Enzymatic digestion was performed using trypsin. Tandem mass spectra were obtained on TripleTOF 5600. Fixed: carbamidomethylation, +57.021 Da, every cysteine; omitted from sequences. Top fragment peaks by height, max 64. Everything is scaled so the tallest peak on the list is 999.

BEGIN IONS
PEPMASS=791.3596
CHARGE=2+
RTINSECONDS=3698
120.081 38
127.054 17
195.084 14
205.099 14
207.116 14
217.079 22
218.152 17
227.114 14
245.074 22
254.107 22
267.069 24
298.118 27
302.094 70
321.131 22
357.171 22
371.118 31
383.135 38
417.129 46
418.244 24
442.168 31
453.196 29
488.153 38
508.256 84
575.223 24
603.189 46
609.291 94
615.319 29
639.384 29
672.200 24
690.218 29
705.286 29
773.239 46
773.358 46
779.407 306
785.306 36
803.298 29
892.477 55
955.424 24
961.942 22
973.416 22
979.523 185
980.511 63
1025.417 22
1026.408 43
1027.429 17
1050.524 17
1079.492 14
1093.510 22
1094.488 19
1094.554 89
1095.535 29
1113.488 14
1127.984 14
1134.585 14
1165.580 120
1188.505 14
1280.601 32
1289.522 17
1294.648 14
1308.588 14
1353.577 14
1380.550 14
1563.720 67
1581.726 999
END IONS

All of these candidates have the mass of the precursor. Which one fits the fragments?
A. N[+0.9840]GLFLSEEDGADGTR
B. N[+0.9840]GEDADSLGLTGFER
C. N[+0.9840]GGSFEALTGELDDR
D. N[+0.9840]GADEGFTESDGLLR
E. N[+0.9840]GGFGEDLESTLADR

The answer is N[+0.9840]GEDADSLGLTGFER, option B.

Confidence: 0.90
Ions assigned:
m/z 120.081: immonium F
m/z 302.094: b3
m/z 417.129: b4
m/z 488.153: b5
m/z 508.256: y4
m/z 603.189: b6
m/z 609.291: y5
m/z 672.200: b7-H2O
m/z 690.218: b7
m/z 779.407: y7
m/z 785.306: b8-H2O
m/z 803.298: b8
m/z 892.477: y8
m/z 973.416: b10
m/z 979.523: y9
m/z 1094.554: y10
m/z 1113.488: b12-H2O
m/z 1165.580: y11
m/z 1280.601: y12